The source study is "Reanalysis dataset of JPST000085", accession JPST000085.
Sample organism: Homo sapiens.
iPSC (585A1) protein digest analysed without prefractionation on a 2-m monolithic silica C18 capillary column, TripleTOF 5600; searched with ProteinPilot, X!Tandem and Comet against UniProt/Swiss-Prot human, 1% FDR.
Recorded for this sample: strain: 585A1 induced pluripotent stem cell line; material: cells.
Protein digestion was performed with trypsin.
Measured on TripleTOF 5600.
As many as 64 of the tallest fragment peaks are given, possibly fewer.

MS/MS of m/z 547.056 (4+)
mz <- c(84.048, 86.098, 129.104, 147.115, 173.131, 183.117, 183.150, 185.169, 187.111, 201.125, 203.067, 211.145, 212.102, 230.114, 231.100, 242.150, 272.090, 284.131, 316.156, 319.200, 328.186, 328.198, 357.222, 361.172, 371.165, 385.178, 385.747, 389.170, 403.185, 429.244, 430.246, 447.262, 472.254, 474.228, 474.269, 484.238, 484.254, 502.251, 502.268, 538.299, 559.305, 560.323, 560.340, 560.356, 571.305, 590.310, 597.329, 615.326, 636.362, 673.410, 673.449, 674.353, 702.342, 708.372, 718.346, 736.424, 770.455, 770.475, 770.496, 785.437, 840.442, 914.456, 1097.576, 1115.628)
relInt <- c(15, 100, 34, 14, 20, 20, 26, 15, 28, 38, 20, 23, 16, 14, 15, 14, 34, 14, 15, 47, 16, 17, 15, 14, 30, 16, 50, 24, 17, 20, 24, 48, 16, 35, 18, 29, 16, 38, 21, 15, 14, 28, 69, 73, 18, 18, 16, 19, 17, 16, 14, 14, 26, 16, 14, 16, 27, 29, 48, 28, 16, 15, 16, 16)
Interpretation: ISDSVLVDIKDTEPLIQTAK (0.99)
Molecular formula: C96H165N23O34
Bond coverage: 11 of 19
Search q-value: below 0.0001
Source protein: T-complex protein 1 subunit epsilon (CCT5, P48643)
Precursor neutral mass: 2184.195 Da
Ion assignments: 147.115 [y1], 319.200 [y3], 447.262 [y4], 560.340 [y5], 770.475 [y7], 385.747 [y7²⁺], 736.424 [y13²⁺], 201.125 [b2], 316.156 [b3], 403.185 [b4], 502.251 [b5], 615.326 [b6], 708.372 [b13²⁺], 129.104 [y1-H2O], 429.244 [y4-H2O], 1097.576 [y10-H2O], 183.117 [b2-H2O], 385.178 [b4-H2O], 484.238 [b5-H2O], 597.329 [b6-H2O], 173.131 [a2], 328.186 [int(LVD)], 389.170 [int(SDSV)], 86.098 [immonium L/I]